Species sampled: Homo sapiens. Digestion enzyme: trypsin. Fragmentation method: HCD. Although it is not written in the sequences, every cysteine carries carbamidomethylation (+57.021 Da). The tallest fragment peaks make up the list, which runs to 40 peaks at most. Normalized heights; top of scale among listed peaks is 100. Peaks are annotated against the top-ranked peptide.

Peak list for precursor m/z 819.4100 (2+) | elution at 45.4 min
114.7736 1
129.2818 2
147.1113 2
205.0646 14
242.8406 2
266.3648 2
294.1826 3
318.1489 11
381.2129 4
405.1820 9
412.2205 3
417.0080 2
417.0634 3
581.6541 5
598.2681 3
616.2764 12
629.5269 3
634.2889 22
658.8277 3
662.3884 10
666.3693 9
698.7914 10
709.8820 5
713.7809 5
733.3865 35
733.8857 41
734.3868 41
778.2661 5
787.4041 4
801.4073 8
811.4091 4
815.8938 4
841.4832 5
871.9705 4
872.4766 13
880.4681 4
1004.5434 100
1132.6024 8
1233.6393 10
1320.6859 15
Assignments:
147.1113 → y1+
294.1826 → y2+
381.2129 → y3+
662.3884 → y6+
1004.5434 → y10+
1132.6024 → y11+
1233.6393 → y12+
1320.6859 → y13+
205.0646 → b2+
318.1489 → b3+
405.1820 → b4+
634.2889 → b6+
616.2764 → b6-H2O+
Best hit: GM(ox)ISTQPGSTPLASFK
Chance of being right: 90%
Could also be: none
Molecular formula: C71H116N18O24S
Precursor mass error: -4.6 ppm
Matched intensity: 49%
Residues whose order the peaks leave open: G1-M2, P7-T10, P11-A13